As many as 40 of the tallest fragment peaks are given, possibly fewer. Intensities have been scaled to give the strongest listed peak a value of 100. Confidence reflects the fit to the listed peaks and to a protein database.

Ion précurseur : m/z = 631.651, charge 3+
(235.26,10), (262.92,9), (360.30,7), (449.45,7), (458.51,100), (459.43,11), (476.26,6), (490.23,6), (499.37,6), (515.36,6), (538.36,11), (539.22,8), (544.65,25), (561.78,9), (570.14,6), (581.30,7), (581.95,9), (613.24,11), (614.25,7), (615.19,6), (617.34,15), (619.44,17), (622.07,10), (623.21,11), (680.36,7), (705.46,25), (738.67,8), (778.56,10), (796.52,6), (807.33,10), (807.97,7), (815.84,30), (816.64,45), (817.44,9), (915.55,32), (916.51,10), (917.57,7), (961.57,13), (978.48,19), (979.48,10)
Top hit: DFPIDNLYPLASANSAGK
Certainty: 0.90
Other contenders: none in contention
Calculated monoisotopic mass: 1891.9316 Da
Cleavages seen: 6 of 17
Observed mass: 1891.931 Da
What each peak is:
m/z 458.51: y10^2
m/z 915.55: y10
m/z 815.84: y16^2
m/z 705.46: y8
m/z 978.48: b8
m/z 617.34: y7-NH3
m/z 961.57: b8-NH3
m/z 538.36: b9^2
m/z 979.48: b8+i
m/z 916.51: y10+i
m/z 235.26: a2
m/z 262.92: b2
m/z 449.45: y10-H2O^2
m/z 360.30: b3
m/z 476.26: y5

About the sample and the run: Species listed for the study: Bathymodiolus thermophilus and Bathymodiolus azoricus. The sample: material: gill tissue. Protease: trypsin. Low-resolution MS/MS; allow 0.5 m/z on fragment masses.